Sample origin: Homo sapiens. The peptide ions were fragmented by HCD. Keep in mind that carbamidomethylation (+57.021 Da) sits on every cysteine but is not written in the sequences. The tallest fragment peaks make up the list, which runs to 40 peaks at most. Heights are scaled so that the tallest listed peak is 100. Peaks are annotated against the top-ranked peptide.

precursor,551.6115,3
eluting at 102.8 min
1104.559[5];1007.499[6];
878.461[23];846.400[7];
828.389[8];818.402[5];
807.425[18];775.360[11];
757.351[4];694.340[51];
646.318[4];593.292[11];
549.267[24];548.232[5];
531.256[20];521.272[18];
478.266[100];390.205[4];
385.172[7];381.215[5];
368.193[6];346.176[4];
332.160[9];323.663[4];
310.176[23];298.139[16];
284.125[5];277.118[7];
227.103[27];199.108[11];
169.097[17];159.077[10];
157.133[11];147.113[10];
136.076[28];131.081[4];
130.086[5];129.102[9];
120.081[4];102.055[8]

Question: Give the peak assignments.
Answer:
147.113  y1
310.176  y2
381.215  y3
478.266  y4
593.292  y5
694.340  y6
807.425  y7
878.461  y8
1007.499  y9
1104.559  y10
159.077  b2
549.267  b6
646.318  b7
775.360  b8
846.400  b9
129.102  y1-H2O
130.086  y1-NH3
368.193  b5-H2O
531.256  b6-H2O
757.351  b8-H2O
828.389  b9-H2O
131.081  a2
521.272  a6
818.402  a9
169.097  int PA
199.108  int PE-CO
227.103  int PE
284.125  int DPA
298.139  int PEA
332.160  int PAY
385.172  int TDPA
102.055  E immonium
136.076  Y immonium

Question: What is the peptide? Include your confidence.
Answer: {"TGLGGYPEAITDPAYK": "firm, 99%"}

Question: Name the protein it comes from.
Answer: Carbamoyl-phosphate synthase [ammonia], mitochondrial (CPS1, P31327), residues 75 to 90.

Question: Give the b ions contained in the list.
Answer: b2, b6, b7, b8 and b9.